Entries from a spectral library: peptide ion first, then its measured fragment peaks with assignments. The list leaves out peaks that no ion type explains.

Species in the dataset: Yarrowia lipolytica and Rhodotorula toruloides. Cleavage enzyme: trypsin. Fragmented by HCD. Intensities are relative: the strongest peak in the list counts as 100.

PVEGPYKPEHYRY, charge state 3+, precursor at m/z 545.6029
127.085	3	int. GP-CO
136.074	3	immonium Y
155.080	3	int. GP
169.132	64	a2
197.127	25	b2
199.106	1	int. PE-CO
201.122	1	int. VE-CO
227.101	1	int. PE
229.117	1	int. VE
233.127	6	int. PY-CO
261.122	4	int. PY
266.112	5	int. EGP-H2O
284.122	2	int. EGP
292.164	3	int. YK
318.143	5	int. GPY
319.654	3	y4 2+
326.169	9	b3
338.180	2	y2
383.190	4	b4
389.216	6	int. PYK
432.702	20	y6 2+
446.238	3	int. GPYK
447.185	2	int. EGPY
480.240	1	b5
496.749	6	y7 2+
501.242	7	y3
539.598	2	parent-H2O 3+
615.311	4	a6
626.807	15	y9 2+
638.304	19	y4
643.306	3	b6
646.312	1	y10-H2O 2+
646.806	1	y10-NH3 2+
655.317	50	y10 2+
683.324	1	int. PEHYR
710.833	31	y11-H2O 2+
719.838	100	y11 2+
760.861	1	y12-NH3 2+
767.344	6	y5
769.372	49	y12 2+
771.400	4	b7
847.372	3	y6-NH3
864.395	82	y6
992.490	8	y7
1155.552	3	y8
1309.627	1	y10
P(correct): 99%

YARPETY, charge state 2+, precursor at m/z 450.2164
112.087	2	immonium R-NH3
136.075	100	immonium Y
182.081	47	y1
199.108	3	int. PE-CO
207.113	17	a2
227.102	4	int. PE
228.145	1	int. AR
235.108	5	b2
254.161	3	int. RP
265.118	4	y2-H2O
283.129	15	y2
309.156	5	b5 2+
350.674	2	b6-H2O 2+
359.679	3	b6 2+
363.213	2	a3
374.180	2	b3-NH3
391.209	17	b3
441.215	4	parent-H2O 2+
454.240	3	int. ARPE
484.254	2	int. RPET
488.257	2	b4
491.214	2	y4-H2O
509.224	3	y4
589.310	12	a5
600.277	2	b5-NH3
617.304	44	b5
647.318	4	y5-H2O
665.326	19	y5
690.357	17	a6
700.341	17	b6-H2O
718.352	42	b6
736.363	28	y6
P(correct): 99%

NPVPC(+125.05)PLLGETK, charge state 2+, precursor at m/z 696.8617
129.102	2	y1-H2O
147.113	1	y1
169.133	2	int. PV-CO
184.107	2	a2
195.076	4	b2-NH3
197.129	1	int. PV
212.102	16	b2
248.160	2	y2
293.161	5	b3-H2O
294.144	22	b3-NH3
298.122	2	int. PC(+125.05)-CO
311.171	35	b3
326.116	3	int. PC(+125.05)
434.224	2	y4
536.256	3	int. PC(+125.05)PL
541.781	15	y9 2+
547.311	2	y5
591.315	5	y10 2+
649.335	2	int. PC(+125.05)PLL
687.857	2	parent-H2O 2+
688.349	1	parent-NH3 2+
757.444	12	y7
985.500	4	y8
1064.545	3	y9-H2O
1082.553	100	y9
1181.618	5	y10
P(correct): 99%

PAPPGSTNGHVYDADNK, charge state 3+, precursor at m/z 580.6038
110.071	4	immonium H
129.101	7	y1-H2O
141.101	14	a2
147.112	4	y1
169.096	13	b2
261.155	20	y2
447.218	7	y4
492.223	11	y14 3+
524.574	100	y15 3+
689.302	4	y13 2+
725.311	10	y6
729.313	4	y14-NH3 2+
737.831	38	y14 2+
777.845	5	y15-NH3 2+
786.357	37	y15 2+
824.379	7	y7
P(correct): 99%